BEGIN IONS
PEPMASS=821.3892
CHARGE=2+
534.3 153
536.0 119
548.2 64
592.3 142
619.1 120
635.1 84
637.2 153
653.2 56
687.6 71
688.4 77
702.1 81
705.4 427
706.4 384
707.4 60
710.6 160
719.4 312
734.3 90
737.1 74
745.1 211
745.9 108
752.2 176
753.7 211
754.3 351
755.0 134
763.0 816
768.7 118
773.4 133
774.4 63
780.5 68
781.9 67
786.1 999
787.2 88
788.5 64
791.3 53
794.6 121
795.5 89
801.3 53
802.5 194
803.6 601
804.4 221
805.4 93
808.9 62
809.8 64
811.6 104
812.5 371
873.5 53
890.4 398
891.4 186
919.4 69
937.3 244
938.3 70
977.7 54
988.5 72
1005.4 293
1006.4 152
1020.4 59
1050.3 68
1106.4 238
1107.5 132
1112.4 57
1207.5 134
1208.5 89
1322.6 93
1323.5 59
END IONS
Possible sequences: {"VHLNQLNADTTDDSV": 0.99}
Modifications: none
Cleavages seen: 8 of 14
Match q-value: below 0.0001
Neutral mass: 1640.764 Da
Fragment assignments: 536.0 (y(5)), 592.3 (b(5)), 637.2 (y(6)), 688.4 (b(6)-NH3), 705.4 (b(6)), 719.4 (b(13)++), 734.3 (y(7)-H2O), 752.2 (y(7)), 763.0 (b(14)++ or y(14)-H2O++), 801.3 (b(7)-H2O), 802.5 (b(7)-NH3), 812.5 (precursor-H2O++), 873.5 (b(8)-NH3), 890.4 (b(8)), 891.4 (b(8) iso1), 919.4 (y(9)-H2O), 937.3 (y(9)), 938.3 (y(9) iso1), 988.5 (b(9)-NH3), 1005.4 (b(9)), 1006.4 (b(9) iso1), 1050.3 (y(10)), 1106.4 (b(10)), 1107.5 (b(10) iso1), 1207.5 (b(11)), 1208.5 (b(11) iso1), 1322.6 (b(12)), 1323.5 (b(12) iso1)

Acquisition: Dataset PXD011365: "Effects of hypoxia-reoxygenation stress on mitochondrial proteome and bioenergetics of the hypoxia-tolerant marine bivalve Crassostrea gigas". Origin (species): Magallana gigas. Proteolysis: trypsin. The fragment scans are low resolution (about ±0.5 m/z).